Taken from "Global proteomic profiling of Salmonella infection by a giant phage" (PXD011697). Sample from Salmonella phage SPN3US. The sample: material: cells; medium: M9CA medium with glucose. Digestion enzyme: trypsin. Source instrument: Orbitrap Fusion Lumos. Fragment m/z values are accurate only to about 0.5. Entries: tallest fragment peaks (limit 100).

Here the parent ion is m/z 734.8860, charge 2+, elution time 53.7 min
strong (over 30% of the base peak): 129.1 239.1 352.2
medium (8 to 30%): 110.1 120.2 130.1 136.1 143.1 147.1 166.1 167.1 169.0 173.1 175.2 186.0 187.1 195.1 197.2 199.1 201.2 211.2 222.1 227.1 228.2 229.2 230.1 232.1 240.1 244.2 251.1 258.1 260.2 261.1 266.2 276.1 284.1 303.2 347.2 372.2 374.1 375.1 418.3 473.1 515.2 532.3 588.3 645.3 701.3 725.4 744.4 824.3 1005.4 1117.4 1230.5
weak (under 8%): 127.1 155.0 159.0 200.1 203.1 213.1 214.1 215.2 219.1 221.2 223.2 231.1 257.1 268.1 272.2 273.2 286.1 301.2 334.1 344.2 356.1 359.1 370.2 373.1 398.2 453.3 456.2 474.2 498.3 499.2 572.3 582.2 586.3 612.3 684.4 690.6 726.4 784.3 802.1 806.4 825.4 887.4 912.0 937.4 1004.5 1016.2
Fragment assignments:
m/z 147.1: y1
m/z 276.1: y2
m/z 347.2: y3
m/z 418.3: y4
m/z 532.3: y5
m/z 645.3: y6
m/z 744.4: y7
m/z 887.4: y8
m/z 1117.4: y10
m/z 1230.5: y11
m/z 684.4: y12^2+
m/z 239.1: b2
m/z 352.2: b3
m/z 453.3: b4
m/z 582.2: b5
m/z 725.4: b6
m/z 824.3: b7
m/z 937.4: b8
m/z 129.1: y1-18
m/z 258.1: y2-18
m/z 515.2: y5-17
m/z 221.2: b2-18
m/z 806.4: b7-18
m/z 211.2: a2
m/z 110.1: imm H
m/z 825.4: b7 isotope
What it could be:
1) THLTEE(me)VINAAEK, 0.85
2) other, 0.15
Formula: C63H105N17O23 | Share of listed intensity explained: 39% | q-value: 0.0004